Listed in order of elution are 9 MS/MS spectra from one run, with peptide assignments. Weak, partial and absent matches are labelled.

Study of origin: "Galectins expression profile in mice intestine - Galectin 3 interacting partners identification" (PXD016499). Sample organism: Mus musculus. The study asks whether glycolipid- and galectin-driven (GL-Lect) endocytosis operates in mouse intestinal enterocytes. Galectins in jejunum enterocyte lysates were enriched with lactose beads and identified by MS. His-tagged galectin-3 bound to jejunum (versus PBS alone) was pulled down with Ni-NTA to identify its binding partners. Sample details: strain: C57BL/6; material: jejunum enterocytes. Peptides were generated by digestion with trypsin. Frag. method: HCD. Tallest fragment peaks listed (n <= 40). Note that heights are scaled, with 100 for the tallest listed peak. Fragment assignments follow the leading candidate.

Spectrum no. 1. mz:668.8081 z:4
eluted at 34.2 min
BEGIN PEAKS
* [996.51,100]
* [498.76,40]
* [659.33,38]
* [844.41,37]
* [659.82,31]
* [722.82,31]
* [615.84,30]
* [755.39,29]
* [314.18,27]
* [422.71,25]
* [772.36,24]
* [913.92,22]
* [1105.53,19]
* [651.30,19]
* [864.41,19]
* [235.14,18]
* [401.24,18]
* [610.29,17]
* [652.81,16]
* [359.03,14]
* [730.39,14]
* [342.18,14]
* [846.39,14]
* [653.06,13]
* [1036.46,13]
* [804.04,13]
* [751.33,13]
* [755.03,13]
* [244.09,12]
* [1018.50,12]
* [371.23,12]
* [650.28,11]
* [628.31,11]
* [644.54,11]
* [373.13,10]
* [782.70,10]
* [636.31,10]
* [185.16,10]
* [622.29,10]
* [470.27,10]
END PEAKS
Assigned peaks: 844.41 (y7); 722.82 (y12++); 422.71 (y7++); 772.36 (y13++); 913.92 (y15++); 235.14 (a2); 652.81 (precursor-CH4SO++++); 846.39 (b8); 653.06 (precursor-CH4SO++++ M+1); 804.04 (y21+++); 755.03 (y20+++)
Leading candidate: VYM(ox)GHGGKPWVSDFNHP(ox)HYQAGR
P(correct): 0.15
Other candidates: VYM(ox)GHGGKPWVSDFNHPH(ox)YQAGR (0.10)
The site of the modification is ambiguous.

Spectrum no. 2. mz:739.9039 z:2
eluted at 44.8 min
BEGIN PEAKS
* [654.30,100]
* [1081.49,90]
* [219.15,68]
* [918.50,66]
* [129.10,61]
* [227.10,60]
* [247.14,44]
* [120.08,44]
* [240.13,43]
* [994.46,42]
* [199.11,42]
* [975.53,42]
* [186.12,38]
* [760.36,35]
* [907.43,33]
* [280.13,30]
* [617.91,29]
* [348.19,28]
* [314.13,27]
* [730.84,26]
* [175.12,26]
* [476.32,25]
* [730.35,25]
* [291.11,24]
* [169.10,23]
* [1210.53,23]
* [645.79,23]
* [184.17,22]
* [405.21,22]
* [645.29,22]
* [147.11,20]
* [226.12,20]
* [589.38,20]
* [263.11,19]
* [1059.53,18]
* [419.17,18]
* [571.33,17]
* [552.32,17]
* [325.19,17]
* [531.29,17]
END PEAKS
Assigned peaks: 219.15 (a2); 918.50 (y8); 129.10 (y1-H2O); 247.14 (b2); 120.08 (imm. F); 348.19 (y3); 147.11 (y1); 571.33 (int(PQVFV)); 552.32 (y9++); 325.19 (int(PQV))
Leading candidate: FVEK(cam)PQVFVSNK
P(correct): 0.30
Other candidates: nothing close

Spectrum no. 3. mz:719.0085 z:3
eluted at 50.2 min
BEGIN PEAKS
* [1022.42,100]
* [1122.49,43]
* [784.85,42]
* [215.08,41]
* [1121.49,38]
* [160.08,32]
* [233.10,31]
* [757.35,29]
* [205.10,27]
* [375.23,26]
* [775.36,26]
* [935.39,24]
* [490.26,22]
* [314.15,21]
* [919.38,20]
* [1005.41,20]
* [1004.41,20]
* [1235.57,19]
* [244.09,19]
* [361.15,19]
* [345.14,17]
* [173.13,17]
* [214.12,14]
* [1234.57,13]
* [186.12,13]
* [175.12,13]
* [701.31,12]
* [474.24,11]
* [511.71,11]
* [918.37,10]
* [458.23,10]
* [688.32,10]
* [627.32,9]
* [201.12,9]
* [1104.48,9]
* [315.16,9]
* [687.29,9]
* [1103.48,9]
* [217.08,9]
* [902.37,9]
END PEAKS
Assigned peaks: 784.85 (y15++); 361.15 (b3); 214.12 (b2); 186.12 (a2); 474.24 (b4); 315.16 (y2-H2O)
Leading candidate: NVM(ox)LLPVGSADDGAHSQNE(cam)K
P(correct): 0.10
Other candidates: NVM(ox)LLPVGSADDGAH(cam)SQNEK (0.10); NVM(ox)LLPVGSADD(cam)GAHSQNEK (0.05); NVM(ox)LLPVGSAD(cam)DGAHSQNEK (0.05)
The site of the modification is ambiguous.

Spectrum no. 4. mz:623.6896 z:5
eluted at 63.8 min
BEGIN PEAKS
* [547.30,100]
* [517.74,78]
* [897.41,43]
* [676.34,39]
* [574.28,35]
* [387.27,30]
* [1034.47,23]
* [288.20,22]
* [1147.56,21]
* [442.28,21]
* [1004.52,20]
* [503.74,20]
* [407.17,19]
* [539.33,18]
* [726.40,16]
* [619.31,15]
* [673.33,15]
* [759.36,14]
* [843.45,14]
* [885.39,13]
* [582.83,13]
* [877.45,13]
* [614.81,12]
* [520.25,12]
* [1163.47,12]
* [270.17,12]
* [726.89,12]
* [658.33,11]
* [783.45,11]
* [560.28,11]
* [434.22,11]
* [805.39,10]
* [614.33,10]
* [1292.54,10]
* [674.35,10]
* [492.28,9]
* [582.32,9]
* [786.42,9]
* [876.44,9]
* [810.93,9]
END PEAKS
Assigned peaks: 547.30 (y4); 517.74 (b9++); 897.41 (b8); 676.34 (y5); 574.28 (b10++); 387.27 (y3); 1034.47 (b9); 288.20 (y2); 1147.56 (b10); 407.17 (b4); 619.31 (b6); 673.33 (b12++); 885.39 (y15++); 520.25 (b5); 658.33 (y5-H2O); 805.39 (y6)
Leading candidate: (+26)-EGGHIVYDHLPTPSSPHESENEEC(cam)VRI
P(correct): 0.35
Other candidates: nothing close

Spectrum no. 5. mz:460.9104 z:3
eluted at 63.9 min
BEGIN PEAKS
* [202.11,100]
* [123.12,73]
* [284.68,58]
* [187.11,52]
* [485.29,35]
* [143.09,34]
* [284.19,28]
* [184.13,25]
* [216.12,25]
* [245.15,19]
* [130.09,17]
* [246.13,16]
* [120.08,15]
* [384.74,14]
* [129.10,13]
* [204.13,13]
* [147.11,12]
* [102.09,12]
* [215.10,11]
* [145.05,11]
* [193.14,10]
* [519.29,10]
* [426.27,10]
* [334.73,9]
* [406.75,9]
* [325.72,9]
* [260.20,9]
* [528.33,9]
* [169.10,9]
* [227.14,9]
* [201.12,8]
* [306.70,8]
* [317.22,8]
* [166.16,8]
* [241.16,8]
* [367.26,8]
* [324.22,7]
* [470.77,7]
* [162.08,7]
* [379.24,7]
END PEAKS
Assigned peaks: 187.11 (a2); 130.09 (y1-NH3); 120.08 (imm. F); 129.10 (y1-H2O); 147.11 (y1); 215.10 (b2); 519.29 (y8++); 260.20 (y2); 470.77 (y7++)
Leading candidate: DVEPPEH(cam)FILK
P(correct): 0.45
Other candidates: DVEPPE(cam)HFILK (0.25)
The site of the modification is ambiguous.

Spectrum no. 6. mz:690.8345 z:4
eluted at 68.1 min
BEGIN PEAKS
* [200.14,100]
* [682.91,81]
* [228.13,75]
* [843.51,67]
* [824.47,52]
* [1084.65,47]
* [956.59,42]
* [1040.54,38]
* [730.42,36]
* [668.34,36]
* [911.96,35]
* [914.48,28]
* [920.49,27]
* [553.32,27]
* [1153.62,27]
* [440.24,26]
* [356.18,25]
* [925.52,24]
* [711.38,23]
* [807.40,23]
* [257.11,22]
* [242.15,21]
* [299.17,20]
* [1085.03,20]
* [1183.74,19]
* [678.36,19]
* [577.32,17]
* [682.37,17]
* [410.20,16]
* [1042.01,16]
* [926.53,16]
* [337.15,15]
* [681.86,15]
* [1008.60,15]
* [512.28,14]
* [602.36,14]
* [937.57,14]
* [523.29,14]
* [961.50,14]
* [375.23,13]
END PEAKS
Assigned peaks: 200.14 (a2); 228.13 (b2); 824.47 (y8); 911.96 (y18++); 553.32 (y5); 440.24 (y4); 242.15 (int(AIG)); 1085.03 (y21++); 1008.60 (y10); 937.57 (y9); 961.50 (y19++); 375.23 (y7-H2O++)
Leading candidate: (cam)-AVSGGYSC(cam)VTM(ox)GGDHSLAIGTIIGHAR
P(correct): 0.30
Other candidates: nothing close

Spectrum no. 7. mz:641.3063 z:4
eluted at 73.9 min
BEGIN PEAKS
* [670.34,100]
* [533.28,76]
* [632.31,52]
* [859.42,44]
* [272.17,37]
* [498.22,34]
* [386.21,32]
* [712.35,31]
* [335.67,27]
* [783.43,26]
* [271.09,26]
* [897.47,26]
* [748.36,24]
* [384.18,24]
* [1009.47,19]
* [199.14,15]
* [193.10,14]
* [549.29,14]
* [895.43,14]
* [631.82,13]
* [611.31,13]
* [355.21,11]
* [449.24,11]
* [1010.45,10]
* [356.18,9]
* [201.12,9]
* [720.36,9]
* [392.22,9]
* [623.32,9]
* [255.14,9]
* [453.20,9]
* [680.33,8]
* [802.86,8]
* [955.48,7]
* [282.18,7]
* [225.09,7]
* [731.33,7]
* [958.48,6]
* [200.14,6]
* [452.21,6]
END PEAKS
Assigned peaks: 859.42 (y7); 712.35 (y6); 199.14 (b2); 549.29 (y5); 355.21 (y3); 201.12 (y2-NH3); 282.18 (b3-H2O); 958.48 (y8); 200.14 (y2-H2O)
Leading candidate: VVTVFSVADGYSENNVFYGHHAK with a sodium ion in place of a proton (+21.982 Da); the site is not settled
P(correct): 0.40
Other candidates: nothing close

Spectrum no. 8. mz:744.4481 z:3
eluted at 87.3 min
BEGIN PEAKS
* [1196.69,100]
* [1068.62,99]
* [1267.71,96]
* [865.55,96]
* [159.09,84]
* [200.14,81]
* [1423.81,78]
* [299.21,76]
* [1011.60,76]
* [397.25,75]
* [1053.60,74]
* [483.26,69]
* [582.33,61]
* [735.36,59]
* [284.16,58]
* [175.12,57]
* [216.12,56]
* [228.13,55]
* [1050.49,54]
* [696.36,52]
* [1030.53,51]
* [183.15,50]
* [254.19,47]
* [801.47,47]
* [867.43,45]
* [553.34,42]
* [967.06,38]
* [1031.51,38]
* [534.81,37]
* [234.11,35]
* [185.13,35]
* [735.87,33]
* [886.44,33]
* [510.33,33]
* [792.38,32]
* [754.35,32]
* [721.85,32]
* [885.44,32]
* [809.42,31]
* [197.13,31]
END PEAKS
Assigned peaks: 1196.69 (y12); 1068.62 (y10); 1267.71 (y13); 865.55 (b8); 1423.81 (y15); 299.21 (b2); 1011.60 (y9); 397.25 (int(PSVI)); 284.16 (int(PSV)); 228.13 (int(GVA)); 801.47 (y7); 553.34 (y5); 967.06 (y20++); 534.81 (y10++); 510.33 (int(PSVII))
Leading candidate: (cam)-LKPSVIIGVAGAGPLFTHGVIK
P(correct): 0.30
Other candidates: LK(cam)PSVIIGVAGAGPLFTHGVIK (0.05)
The site of the modification is ambiguous.

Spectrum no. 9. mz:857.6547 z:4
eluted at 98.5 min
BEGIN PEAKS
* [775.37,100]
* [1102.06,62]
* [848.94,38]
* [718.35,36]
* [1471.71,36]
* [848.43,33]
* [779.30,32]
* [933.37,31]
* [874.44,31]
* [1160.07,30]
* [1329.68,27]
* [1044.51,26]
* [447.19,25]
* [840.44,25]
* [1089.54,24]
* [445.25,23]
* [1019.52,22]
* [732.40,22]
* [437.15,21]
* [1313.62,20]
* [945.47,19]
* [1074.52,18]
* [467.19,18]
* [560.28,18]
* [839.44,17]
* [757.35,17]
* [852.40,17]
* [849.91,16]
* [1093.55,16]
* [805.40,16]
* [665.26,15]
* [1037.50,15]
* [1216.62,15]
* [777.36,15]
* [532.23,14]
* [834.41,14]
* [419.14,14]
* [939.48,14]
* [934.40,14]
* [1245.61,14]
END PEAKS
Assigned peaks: 775.37 (y8); 1102.06 (y23++); 718.35 (y7); 1471.71 (y16); 779.30 (b6); 933.37 (b8); 874.44 (y9); 1044.51 (y22-H2O++); 447.19 (int(PGYE)); 445.25 (y4); 437.15 (b3); 945.47 (y10); 560.28 (y5); 757.35 (y8-H2O); 1093.55 (y23-NH3++); 665.26 (b5); 532.23 (b4-H2O); 419.14 (b3-H2O); 939.48 (y20++)
Leading candidate: (ac)-C(cam)FSIDNPGYEPEVVAVHPGGDTVAVGGTDGNVR
P(correct): 0.40
Other candidates: nothing close